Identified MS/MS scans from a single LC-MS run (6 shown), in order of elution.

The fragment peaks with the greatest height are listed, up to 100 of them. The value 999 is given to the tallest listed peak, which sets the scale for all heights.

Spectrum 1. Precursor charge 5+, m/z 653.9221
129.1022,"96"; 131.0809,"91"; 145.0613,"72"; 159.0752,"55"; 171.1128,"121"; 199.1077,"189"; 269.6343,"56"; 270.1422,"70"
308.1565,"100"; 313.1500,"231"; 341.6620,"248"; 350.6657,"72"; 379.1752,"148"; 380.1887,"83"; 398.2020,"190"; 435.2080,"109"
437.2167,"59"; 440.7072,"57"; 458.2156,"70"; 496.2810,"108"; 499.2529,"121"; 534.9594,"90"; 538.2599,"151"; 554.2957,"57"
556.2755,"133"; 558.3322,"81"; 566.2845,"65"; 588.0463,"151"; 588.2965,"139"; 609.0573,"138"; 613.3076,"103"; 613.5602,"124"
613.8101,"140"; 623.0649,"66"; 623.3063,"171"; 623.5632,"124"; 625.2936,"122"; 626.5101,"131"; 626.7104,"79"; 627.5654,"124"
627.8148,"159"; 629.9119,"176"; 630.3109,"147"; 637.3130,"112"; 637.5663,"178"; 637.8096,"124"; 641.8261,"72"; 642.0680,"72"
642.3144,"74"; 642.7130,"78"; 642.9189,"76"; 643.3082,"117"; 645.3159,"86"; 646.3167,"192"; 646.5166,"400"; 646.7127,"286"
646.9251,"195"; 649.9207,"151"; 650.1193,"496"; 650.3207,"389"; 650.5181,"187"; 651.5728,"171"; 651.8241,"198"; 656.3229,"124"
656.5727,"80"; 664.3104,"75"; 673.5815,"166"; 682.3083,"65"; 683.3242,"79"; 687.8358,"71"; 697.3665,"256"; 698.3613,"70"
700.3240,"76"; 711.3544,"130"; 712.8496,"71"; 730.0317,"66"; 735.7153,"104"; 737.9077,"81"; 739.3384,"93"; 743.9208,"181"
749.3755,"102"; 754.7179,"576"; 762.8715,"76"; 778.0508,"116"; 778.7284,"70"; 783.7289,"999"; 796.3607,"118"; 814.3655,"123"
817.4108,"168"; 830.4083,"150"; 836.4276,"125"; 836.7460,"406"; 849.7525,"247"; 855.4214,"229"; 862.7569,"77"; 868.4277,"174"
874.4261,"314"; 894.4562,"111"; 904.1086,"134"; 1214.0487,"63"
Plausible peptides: {"TPAGATGSGGGTSGDSSKGEDKQDRNKEKKEAL picked at isotope +2": "near certain, 98%"}
Modified residues: none | Molecular formula: C130H219N43O55
Fragment assignments:
* 171.1128 = a2
* 199.1077 = b2
* 270.1422 = b3
* 380.1887 = b5-H2O
* 398.2020 = b5
* 496.2810 = y12+++
* 499.2529 = b6
* 538.2599 = b7-H2O
* 556.2755 = b7
* 558.3322 = y9++
* 625.2936 = b8-H2O
* 643.3082 = b8
* 649.9207 = precursor-H2O^5
* 650.1193 = precursor-NH3^5
* 650.3207 = precursor-NH3^5 isotope
* 650.5181 = precursor-NH3^5 2nd isotope
* 682.3083 = b9-H2O
* 697.3665 = y18+++
* 700.3240 = b9
* 735.7153 = y19+++
* 739.3384 = b10-H2O
* 743.9208 = y12++
* 754.7179 = y20+++
* 783.7289 = y21+++
* 796.3607 = b11-H2O
* 814.3655 = b11
* 817.4108 = y22+++
* 836.4276 = y23+++
* 855.4214 = y24+++
* 874.4261 = y25+++
* 894.4562 = y15++

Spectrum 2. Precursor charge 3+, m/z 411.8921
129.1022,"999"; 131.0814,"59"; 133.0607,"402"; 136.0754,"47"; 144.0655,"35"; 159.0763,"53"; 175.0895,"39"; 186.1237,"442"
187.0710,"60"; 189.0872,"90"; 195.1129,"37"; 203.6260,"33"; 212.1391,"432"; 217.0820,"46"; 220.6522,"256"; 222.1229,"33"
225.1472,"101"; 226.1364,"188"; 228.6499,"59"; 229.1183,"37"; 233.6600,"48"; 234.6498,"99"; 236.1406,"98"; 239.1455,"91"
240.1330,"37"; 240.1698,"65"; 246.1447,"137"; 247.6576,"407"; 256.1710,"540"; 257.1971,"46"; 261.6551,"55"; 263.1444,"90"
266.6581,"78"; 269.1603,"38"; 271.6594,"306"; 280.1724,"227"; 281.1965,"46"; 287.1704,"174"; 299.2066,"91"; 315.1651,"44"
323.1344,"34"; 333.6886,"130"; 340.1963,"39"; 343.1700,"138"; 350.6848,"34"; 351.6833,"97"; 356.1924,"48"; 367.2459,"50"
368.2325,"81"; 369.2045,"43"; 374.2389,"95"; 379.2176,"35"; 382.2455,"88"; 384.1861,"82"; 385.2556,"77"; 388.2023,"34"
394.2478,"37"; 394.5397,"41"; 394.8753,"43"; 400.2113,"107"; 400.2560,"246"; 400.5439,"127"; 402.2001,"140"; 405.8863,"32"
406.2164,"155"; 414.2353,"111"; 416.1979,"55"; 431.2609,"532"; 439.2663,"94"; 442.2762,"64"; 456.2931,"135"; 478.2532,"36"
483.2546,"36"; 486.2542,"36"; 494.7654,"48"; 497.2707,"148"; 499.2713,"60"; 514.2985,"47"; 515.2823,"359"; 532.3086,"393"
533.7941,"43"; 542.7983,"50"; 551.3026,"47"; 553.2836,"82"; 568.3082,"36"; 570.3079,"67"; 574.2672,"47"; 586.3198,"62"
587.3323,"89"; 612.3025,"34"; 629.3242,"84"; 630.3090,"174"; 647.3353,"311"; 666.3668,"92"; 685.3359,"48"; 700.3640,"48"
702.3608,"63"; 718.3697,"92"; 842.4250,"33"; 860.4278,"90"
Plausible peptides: {"KKQMADTGKLN": "near certain, 99%"}
Modified residues: none | Molecular formula: C51H92N16O17S
Fragment assignments:
* 129.1022 = b2++
* 131.0814 = TG-CO internal
* 133.0607 = y1
* 159.0763 = TG internal
* 186.1237 = GK internal
* 187.0710 = AD internal
* 189.0872 = DT-CO internal
* 217.0820 = DT internal
* 229.1183 = y2-NH3
* 240.1698 = b2-NH3
* 246.1447 = y2
* 257.1971 = b2
* 266.6581 = y5++
* 269.1603 = TGK-H2O internal
* 287.1704 = TGK internal
* 299.2066 = GKL internal
* 315.1651 = y6-H2O++
* 343.1700 = b6-NH3++
* 350.6848 = y7-H2O++
* 351.6833 = b6++
* 367.2459 = b3-H2O
* 368.2325 = b3-NH3
* 374.2389 = y3
* 385.2556 = b3
* 388.2023 = KQM internal
* 400.2560 = TGKL internal
* 402.2001 = DTGK internal
* 405.8863 = precursor-H2O+++
* 406.2164 = precursor-NH3+++
* 414.2353 = y4-NH3
* 431.2609 = y4
* 486.2542 = b9-NH3++
* 494.7654 = b9++
* 499.2713 = b4-NH3
* 514.2985 = y5-H2O
* 515.2823 = y5-NH3
* 532.3086 = y5
* 542.7983 = b10-NH3++
* 551.3026 = b10++
* 553.2836 = y10++
* 570.3079 = b5-NH3
* 587.3323 = b5
* 629.3242 = y6-H2O
* 630.3090 = y6-NH3
* 647.3353 = y6
* 685.3359 = b6-NH3
* 700.3640 = y7-H2O
* 702.3608 = b6
* 718.3697 = y7
* 842.4250 = b8-H2O
* 860.4278 = b8

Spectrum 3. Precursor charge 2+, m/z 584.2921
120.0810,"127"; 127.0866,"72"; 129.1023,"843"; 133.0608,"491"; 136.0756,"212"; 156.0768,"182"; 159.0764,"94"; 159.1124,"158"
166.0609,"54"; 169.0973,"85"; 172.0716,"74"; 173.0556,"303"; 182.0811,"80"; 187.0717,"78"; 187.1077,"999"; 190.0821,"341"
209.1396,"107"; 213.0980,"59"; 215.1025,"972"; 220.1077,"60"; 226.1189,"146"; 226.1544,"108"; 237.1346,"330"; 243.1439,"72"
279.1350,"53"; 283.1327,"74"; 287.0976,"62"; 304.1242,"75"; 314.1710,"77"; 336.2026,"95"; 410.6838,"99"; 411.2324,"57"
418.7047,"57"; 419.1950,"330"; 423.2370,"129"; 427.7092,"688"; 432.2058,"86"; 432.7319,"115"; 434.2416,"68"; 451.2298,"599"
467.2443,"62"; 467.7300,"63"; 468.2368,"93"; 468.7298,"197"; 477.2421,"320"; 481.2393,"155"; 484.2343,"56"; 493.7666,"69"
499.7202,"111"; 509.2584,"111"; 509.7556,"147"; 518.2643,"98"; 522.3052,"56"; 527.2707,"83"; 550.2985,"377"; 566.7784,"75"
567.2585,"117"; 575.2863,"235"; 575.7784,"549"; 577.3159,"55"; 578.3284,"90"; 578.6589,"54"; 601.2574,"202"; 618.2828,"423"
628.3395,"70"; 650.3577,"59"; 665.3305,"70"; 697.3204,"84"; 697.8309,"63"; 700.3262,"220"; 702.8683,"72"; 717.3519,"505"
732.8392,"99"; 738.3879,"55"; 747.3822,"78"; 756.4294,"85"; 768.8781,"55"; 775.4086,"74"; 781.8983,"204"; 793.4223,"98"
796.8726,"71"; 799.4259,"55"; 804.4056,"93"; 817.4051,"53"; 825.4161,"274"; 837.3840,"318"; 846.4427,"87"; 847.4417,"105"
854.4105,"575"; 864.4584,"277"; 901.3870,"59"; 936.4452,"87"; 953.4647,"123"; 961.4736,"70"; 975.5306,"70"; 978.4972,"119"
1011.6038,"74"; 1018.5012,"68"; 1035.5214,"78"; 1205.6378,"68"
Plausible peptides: {"DVVHVKDANGN": "near certain, 99%"}
Modified residues: none | Molecular formula: C48H78N16O18
Fragment assignments:
* 133.0608 = y1
* 159.0764 = DA-CO internal
* 172.0716 = y2-H2O
* 173.0556 = y2-NH3
* 187.0717 = DA internal
* 187.1077 = a2
* 190.0821 = y2
* 209.1396 = VH-CO internal
* 215.1025 = b2
* 237.1346 = VH internal
* 287.0976 = y3-NH3
* 304.1242 = y3
* 314.1710 = b3
* 336.2026 = VVH internal
* 418.7047 = y8-H2O++
* 419.1950 = y8-NH3++
* 423.2370 = a4
* 427.7092 = y8++
* 432.7319 = b8++
* 451.2298 = b4
* 468.2368 = y9-H2O++
* 468.7298 = y9-NH3++
* 477.2421 = y9++
* 481.2393 = b9-NH3++
* 509.2584 = b10-H2O++
* 509.7556 = b10-NH3++
* 518.2643 = b10++
* 522.3052 = a5
* 550.2985 = b5
* 575.2863 = precursor-H2O++
* 575.7784 = precursor-NH3++
* 601.2574 = y6-NH3
* 618.2828 = y6
* 700.3262 = y7-NH3
* 717.3519 = y7
* 775.4086 = b7-H2O
* 793.4223 = b7
* 837.3840 = y8-NH3
* 846.4427 = b8-H2O
* 854.4105 = y8
* 864.4584 = b8
* 936.4452 = y9-NH3
* 961.4736 = b9-NH3
* 978.4972 = b9
* 1018.5012 = b10-NH3
* 1035.5214 = b10

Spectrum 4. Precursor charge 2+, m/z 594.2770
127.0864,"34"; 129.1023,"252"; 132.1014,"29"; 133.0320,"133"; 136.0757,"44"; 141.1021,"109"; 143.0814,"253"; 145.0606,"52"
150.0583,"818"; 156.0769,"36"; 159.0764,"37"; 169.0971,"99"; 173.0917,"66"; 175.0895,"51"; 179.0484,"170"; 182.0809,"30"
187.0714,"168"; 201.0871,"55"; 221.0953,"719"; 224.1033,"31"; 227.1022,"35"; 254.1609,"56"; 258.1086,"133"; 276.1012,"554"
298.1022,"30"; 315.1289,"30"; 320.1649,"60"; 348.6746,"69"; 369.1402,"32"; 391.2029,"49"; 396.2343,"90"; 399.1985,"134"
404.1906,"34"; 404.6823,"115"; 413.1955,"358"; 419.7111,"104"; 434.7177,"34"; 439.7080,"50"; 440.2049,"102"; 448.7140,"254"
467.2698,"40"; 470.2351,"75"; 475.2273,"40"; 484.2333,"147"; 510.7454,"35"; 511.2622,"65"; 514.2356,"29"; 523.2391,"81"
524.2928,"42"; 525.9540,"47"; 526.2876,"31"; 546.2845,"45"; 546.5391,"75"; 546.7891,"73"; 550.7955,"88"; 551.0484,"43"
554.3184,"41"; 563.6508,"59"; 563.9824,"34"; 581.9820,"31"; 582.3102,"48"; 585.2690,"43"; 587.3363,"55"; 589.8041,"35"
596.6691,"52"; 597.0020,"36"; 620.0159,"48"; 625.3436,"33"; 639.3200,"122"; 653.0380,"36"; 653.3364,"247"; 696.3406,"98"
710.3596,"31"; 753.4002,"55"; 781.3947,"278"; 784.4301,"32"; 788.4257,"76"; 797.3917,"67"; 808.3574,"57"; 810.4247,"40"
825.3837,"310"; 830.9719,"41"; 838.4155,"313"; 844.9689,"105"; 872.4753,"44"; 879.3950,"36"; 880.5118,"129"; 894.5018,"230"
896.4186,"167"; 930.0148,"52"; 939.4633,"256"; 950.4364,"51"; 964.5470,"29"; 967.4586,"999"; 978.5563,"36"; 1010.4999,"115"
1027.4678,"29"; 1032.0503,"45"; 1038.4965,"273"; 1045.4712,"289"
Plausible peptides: {"AAPRAGEQGEAM": "near certain, 99%"}
Modified residues: none | Molecular formula: C47H78N16O18S
Fragment assignments:
* 141.1021 = AP-CO internal
* 143.0814 = b2
* 150.0583 = y1
* 159.0764 = GE-CO internal
* 169.0971 = AP internal
* 173.0917 = EA-CO internal
* 187.0714 = GE internal
* 201.0871 = EA internal
* 221.0953 = y2
* 254.1609 = PR internal
* 258.1086 = EQ internal
* 315.1289 = GEQ internal
* 391.2029 = b8++
* 396.2343 = b4
* 419.7111 = b9++
* 467.2698 = b5
* 475.2273 = b10-H2O++
* 484.2333 = b10++
* 510.7454 = b11-H2O++
* 511.2622 = PRAGE internal
* 514.2356 = y10-H2O++
* 523.2391 = y10++
* 524.2928 = b6
* 585.2690 = precursor-H2O++
* 625.3436 = a7
* 639.3200 = PRAGEQ internal
* 653.3364 = b7
* 753.4002 = a8
* 781.3947 = b8
* 810.4247 = a9
* 838.4155 = b9
* 939.4633 = a10
* 950.4364 = b10-NH3
* 967.4586 = b10
* 1010.4999 = a11
* 1027.4678 = y10-H2O
* 1038.4965 = b11
* 1045.4712 = y10

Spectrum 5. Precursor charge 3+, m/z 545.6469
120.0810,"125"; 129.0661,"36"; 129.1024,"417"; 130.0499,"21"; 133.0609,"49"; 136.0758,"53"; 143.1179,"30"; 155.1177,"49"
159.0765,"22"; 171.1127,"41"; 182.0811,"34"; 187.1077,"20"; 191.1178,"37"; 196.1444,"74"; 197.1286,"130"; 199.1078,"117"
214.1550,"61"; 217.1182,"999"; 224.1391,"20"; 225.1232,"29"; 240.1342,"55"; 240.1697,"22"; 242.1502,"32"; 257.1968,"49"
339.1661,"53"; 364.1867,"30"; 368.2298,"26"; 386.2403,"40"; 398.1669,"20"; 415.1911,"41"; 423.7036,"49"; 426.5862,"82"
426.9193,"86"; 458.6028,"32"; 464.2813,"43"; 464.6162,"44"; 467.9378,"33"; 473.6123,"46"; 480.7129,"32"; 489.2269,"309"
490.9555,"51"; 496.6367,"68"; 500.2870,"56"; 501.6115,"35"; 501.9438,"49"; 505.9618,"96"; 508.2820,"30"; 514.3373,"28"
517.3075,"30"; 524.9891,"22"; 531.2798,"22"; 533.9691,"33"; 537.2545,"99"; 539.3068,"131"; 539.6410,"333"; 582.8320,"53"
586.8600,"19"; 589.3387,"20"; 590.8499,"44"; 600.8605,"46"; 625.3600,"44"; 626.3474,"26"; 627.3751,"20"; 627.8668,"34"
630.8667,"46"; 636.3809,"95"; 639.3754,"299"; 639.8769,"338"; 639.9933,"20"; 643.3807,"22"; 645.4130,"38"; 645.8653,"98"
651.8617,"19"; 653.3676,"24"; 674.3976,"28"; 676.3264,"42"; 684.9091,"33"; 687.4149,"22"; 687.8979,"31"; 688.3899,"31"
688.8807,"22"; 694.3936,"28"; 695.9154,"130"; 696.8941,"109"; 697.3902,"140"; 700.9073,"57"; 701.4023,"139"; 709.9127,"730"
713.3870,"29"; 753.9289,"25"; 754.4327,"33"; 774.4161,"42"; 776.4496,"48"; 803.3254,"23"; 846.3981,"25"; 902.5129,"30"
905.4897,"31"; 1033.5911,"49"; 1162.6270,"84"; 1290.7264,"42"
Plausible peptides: {"KKEKEMKKGIAFPT": "near certain, 99%"}
Modified residues: none | Molecular formula: C74H127N19O20S
Fragment assignments:
* 120.0810 = imm F
* 129.1024 = b2++
* 143.1179 = GI-CO internal
* 171.1127 = GI internal
* 199.1078 = y2-H2O
* 217.1182 = y2
* 240.1697 = b2-NH3
* 242.1502 = GIA internal
* 257.1968 = b2
* 364.1867 = y3
* 368.2298 = b3-H2O
* 386.2403 = b3
* 514.3373 = b4
* 539.6410 = precursor-H2O+++
* 600.8605 = b10++
* 625.3600 = y11++
* 626.3474 = b5-NH3
* 627.3751 = b11-H2O++
* 627.8668 = b11-NH3++
* 636.3809 = b11++
* 643.3807 = b5
* 700.9073 = b12-H2O++
* 701.4023 = b12-NH3++
* 709.9127 = b12++
* 753.9289 = y13++
* 754.4327 = y13++ isotope
* 774.4161 = b6
* 902.5129 = b7

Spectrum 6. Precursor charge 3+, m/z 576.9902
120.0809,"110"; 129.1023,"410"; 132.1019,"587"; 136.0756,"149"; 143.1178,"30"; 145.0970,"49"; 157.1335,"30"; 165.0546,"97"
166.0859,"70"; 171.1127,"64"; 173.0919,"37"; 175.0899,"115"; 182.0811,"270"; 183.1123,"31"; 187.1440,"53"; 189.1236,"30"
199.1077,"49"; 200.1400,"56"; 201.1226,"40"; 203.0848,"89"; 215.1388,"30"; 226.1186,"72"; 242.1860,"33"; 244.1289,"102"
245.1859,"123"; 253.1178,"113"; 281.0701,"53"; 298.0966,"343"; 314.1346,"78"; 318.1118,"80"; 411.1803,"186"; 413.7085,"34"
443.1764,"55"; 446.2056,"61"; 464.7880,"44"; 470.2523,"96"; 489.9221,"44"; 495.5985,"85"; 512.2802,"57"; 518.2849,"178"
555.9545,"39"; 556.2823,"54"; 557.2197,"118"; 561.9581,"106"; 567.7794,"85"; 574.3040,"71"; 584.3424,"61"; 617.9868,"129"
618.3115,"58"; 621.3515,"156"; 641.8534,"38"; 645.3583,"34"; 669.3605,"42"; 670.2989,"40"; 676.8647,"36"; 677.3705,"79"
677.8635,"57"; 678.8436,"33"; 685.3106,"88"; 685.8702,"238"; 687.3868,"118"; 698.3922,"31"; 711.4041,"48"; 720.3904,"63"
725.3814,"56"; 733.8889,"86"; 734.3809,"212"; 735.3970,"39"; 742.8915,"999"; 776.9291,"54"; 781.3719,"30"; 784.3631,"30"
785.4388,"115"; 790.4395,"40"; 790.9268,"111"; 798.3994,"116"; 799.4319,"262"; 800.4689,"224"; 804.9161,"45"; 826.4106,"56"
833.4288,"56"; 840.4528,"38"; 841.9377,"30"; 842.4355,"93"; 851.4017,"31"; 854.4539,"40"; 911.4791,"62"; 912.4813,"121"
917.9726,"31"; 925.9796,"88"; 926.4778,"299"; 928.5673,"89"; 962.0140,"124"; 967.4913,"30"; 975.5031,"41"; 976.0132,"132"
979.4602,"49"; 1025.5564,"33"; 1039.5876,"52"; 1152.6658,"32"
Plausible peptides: {"MADKKILKPTDENLL": "near certain, 99%"}
Modified residues: none | Molecular formula: C76H133N19O24S
Fragment assignments:
* 132.1019 = y1
* 171.1127 = PT-CO internal
* 175.0899 = a2
* 199.1077 = PT internal
* 203.0848 = b2
* 242.1860 = KI internal
* 244.1289 = DK internal
* 245.1859 = y2
* 314.1346 = PTD internal
* 318.1118 = b3
* 443.1764 = PTDE internal
* 446.2056 = b4
* 464.7880 = b8++
* 557.2197 = PTDEN internal
* 574.3040 = b5
* 621.3515 = b11++
* 676.8647 = b12-H2O++
* 685.8702 = b12++
* 687.3868 = b6
* 733.8889 = b13-H2O++
* 734.3809 = b13-NH3++
* 742.8915 = b13++
* 790.9268 = b14-NH3++
* 799.4319 = b14++
* 800.4689 = b7
* 911.4791 = y8-H2O
* 928.5673 = b8
* 1025.5564 = y9-NH3

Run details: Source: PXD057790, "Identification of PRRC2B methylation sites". Sample source (organism): Homo sapiens. The sample: strain: HEK 293T; extract: chymotrypsin digest. Digestion enzyme: chymotrypsin. Tandem mass spectra were obtained on Q Exactive by means of HCD fragmentation.